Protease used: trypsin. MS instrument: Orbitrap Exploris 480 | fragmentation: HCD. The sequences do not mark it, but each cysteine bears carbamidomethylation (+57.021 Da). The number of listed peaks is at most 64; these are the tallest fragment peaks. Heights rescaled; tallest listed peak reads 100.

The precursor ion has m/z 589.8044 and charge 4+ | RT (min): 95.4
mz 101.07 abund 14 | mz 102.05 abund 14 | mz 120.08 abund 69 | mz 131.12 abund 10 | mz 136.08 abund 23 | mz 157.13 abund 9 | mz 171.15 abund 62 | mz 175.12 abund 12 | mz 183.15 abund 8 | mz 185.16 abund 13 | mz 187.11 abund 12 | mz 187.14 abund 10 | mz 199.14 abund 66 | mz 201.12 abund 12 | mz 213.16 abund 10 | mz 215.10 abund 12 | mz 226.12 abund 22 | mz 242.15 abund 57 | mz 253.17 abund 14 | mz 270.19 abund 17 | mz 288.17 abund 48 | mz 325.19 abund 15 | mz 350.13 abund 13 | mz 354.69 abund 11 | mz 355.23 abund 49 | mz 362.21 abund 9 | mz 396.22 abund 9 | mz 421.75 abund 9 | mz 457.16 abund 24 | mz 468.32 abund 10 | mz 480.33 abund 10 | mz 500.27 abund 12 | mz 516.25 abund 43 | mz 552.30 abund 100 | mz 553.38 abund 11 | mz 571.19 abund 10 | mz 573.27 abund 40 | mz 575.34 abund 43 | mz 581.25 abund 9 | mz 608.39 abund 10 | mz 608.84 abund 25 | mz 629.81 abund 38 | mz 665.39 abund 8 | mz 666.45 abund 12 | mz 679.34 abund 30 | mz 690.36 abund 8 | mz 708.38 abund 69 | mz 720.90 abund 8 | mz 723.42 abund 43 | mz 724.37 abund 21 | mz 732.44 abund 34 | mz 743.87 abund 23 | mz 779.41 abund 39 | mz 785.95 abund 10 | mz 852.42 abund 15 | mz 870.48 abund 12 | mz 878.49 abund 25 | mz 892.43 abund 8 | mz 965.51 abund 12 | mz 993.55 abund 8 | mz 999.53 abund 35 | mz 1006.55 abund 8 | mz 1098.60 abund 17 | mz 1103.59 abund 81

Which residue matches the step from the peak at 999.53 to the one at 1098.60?
Measured gap 99.07 versus residue mass 99.07: a match to valine (V).

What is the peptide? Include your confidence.
IRPLQDFEVINPEDDPRFR
Estimated probability: 0.99

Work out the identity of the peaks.
101.07,imm Q
102.05,imm E
120.08,imm F
175.12,y1
253.17,b2-NH3
270.19,b2
288.17,y4++
325.19,internal INP
362.21,b6++
457.16,internal PEDD
480.33,b4
500.27,b8++
516.25,y8++
573.27,y9++
575.34,y4
608.39,b5
629.81,y10++
679.34,y11++
690.36,y5
723.42,b6
743.87,y12++
870.48,b7
999.53,b8
1098.60,b9
Probable co-eluting peptide: VVIQLLPQVAPEHVAR [z=3] - b2 199.14, b6 666.45, y6 708.38, y7 779.41, y8 878.49, y9 1006.55, y10 1103.59